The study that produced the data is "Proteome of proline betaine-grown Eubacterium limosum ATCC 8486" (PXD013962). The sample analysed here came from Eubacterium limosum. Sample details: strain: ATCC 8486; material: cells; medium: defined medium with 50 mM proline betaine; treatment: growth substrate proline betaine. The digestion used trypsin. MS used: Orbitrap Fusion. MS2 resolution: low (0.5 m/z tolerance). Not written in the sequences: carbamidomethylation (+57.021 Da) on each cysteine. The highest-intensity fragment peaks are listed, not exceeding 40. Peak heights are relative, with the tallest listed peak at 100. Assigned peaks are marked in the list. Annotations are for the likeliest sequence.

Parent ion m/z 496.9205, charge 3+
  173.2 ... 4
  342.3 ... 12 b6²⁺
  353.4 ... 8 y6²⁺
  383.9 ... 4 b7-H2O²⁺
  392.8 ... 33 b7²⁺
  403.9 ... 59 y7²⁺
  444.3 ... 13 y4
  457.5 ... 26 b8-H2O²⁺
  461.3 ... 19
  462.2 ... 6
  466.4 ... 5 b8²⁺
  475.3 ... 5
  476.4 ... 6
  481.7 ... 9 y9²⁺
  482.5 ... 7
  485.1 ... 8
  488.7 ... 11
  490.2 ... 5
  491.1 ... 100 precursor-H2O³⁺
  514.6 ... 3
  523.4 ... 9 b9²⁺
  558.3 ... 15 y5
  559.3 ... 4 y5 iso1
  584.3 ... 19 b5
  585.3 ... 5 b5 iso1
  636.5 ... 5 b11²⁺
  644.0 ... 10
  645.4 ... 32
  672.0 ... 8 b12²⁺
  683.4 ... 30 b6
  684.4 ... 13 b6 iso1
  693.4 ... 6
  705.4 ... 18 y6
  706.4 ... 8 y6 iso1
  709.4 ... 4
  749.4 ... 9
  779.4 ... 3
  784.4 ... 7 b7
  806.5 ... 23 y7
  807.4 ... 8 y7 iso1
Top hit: HIFEGVTFNPEAK (confident, 99%)
Molecular formula: C69H101N17O20 | Monoisotopic mass: 1487.7409 Da | Precursor mass error: -0.8 ppm | Intensity explained: 76% | Backbone bonds with an ion: 8 of 12 | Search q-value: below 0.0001 | Residues the ladder does not order: H1-E4, P10-E11